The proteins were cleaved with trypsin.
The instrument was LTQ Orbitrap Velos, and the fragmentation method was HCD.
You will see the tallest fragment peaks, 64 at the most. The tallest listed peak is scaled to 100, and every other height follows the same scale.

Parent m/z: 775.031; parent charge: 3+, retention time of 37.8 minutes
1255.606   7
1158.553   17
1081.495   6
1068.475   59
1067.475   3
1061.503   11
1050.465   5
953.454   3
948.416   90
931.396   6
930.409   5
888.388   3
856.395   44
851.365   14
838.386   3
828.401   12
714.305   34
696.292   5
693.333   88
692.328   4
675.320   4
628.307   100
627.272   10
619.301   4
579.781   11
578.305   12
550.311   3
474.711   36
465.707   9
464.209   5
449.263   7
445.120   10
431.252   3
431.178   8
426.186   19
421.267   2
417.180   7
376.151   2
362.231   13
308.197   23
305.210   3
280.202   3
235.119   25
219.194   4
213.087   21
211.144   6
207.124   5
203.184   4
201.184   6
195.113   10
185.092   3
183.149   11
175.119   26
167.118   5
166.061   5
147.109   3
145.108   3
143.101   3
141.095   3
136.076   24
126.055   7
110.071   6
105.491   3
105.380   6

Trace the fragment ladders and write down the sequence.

The neutral mass of the precursor (m/z 775.031, 3+) is 2322.071 Da.

y ladder as read from the C-terminus, with water plus a proton (19.018) as the base:
y1 175.119: +156.101 = R
y(n) 464.209: +289.090 = a gap that fits C(+57.02) + E (order open)
y(n) 627.272: +163.063 = Y
y(n) 714.305: +87.033 = S
y(n) 851.365: +137.060 = H
y(n) 948.416: +97.051 = P
y(n) 1061.503: +113.087 = L/I
y(n) 1158.553: +97.050 = P
y(n) 1255.606: +97.053 = P
Final y -> MH+: 1067.47 = a gap, not read here

The b-ion series, read from the N-terminus, with a start of 1.007 (one proton):
b1 362.231: +361.224 = G with the terminal +304.21
b2 449.263: +87.032 = S
b3 578.305: +129.042 = E
b4 693.333: +115.028 = D
b5 856.395: +163.062 = Y
b6 953.454: +97.059 = P
b7 1068.475: +115.021 = D

So far the sequence reads [iTRAQ8plex]-GSEDYPDPPLPHSY[289.090 Da]R, with masses in place of the unread parts. Each L may be isoleucine.

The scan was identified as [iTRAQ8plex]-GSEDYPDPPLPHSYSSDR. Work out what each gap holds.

- SSD: calculated 289.091, observed 289.090
Total: 2322.071 Da calculated, 2322.071 Da from the precursor.

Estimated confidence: 99%
Fragment annotation: {"y11++": 628.31, "y8": 948.42, "b4": 693.33, "b7": 1068.48, "b5": 856.40, "y8++": 474.71, "y6": 714.31, "y1": 175.12, "int. PH": 235.12, "imm. Y": 136.08, "int. PPL": 308.20, "int. PD": 213.09, "y7++": 426.19, "y10": 1158.55, "y7": 851.37, "b1": 362.23, "a5": 828.40, "b3": 578.31, "y9": 1061.50, "y10++": 579.78, "int. PL-CO": 183.15, "int. PP": 195.11, "y5": 627.27, "y8-H2O++": 465.71, "b2": 449.26, "y7-H2O++": 417.18, "y11": 1255.61, "y8-NH3": 931.40, "imm. H": 110.07, "int. PL": 211.14, "int. PH-CO": 207.12, "b7-H2O": 1050.47, "int. PP-CO": 167.12, "y6-H2O": 696.29, "y4": 464.21, "y11-H2O++": 619.30, "b4-H2O": 675.32, "tag ion": 305.21, "b5-H2O": 838.39, "b2-H2O": 431.25, "int. PD-CO": 185.09, "b6": 953.45, "a3": 550.31, "int. DYP": 376.15, "a2": 421.27}